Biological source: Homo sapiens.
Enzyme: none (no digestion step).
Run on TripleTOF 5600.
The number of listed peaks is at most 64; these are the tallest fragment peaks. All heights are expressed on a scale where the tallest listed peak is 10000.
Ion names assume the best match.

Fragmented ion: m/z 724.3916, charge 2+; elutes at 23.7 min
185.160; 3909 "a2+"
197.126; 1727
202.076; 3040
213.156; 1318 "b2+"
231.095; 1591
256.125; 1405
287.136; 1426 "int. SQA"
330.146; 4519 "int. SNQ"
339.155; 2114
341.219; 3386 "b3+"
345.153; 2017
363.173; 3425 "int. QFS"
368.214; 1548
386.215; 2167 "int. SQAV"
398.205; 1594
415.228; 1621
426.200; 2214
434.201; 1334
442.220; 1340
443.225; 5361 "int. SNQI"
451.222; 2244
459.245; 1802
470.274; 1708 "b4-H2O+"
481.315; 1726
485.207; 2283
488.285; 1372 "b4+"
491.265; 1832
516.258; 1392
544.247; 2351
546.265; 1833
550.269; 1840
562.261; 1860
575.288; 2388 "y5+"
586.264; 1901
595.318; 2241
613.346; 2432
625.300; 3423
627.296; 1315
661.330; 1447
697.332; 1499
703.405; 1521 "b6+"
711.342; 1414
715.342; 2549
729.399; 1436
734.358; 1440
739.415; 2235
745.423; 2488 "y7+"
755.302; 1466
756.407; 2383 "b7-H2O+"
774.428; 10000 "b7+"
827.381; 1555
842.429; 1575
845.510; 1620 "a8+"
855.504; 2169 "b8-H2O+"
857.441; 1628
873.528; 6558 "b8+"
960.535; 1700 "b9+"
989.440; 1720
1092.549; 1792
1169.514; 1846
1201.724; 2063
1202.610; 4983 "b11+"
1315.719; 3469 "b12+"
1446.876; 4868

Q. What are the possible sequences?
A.
  LVQFSQAVSNQIN, probability 99%

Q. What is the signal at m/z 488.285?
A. Identity of m/z 488.285: b4+ - the first 4 residues (LVQF), charge 1+.